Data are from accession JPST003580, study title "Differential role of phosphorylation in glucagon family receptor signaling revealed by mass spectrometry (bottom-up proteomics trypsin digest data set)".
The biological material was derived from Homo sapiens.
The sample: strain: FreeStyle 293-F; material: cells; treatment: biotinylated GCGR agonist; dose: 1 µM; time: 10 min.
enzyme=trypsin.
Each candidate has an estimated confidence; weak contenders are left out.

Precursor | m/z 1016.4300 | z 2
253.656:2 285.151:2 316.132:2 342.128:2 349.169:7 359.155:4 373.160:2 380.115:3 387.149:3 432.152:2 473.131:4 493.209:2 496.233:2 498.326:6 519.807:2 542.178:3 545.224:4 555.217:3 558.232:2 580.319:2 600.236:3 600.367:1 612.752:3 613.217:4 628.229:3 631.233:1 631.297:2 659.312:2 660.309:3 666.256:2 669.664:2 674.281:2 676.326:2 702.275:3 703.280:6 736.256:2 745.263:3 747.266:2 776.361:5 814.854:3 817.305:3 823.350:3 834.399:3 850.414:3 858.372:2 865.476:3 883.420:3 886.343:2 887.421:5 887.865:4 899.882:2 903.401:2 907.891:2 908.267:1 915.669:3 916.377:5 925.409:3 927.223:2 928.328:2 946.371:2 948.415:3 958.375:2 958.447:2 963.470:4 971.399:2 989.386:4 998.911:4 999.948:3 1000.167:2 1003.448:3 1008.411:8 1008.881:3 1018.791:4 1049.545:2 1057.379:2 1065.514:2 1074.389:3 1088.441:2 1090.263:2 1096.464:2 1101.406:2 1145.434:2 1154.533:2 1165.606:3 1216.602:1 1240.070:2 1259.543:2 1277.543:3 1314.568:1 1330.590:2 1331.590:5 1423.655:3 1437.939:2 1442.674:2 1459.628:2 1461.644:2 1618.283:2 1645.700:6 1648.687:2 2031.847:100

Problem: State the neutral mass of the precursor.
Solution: With 1.00728 as the proton mass, (m/z − 1.00728) × 2 = 2030.845 Da.

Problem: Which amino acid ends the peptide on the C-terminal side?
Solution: Lysine, i.e. K.

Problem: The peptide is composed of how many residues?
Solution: It contains 17 residues.

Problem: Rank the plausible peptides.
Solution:
- AEGEWEDQEALDYFSDK	99%

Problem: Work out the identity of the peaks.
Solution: 349.169 y3+, 496.233 y4+, 659.312 y5+, 887.421 y7+, 958.447 y8+, 1330.590 y11+, 1459.628 y12+, 1645.700 y13+, 823.350 y13++, 887.865 y14++, 916.377 y15++, 387.149 b4+, 702.275 b6+, 817.305 b7+, 1074.389 b9+, 1145.434 b10+, 814.854 y13-NH3++, 555.217 b5-H2O+, 928.328 b8-NH3+, 1057.379 b9-NH3+, 359.155 a4+, 2031.847 prec+

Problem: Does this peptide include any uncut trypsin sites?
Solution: No.

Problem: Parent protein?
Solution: Bcl-2-associated transcription factor 1 (BCLAF1, Q9NYF8), residues 371 to 387.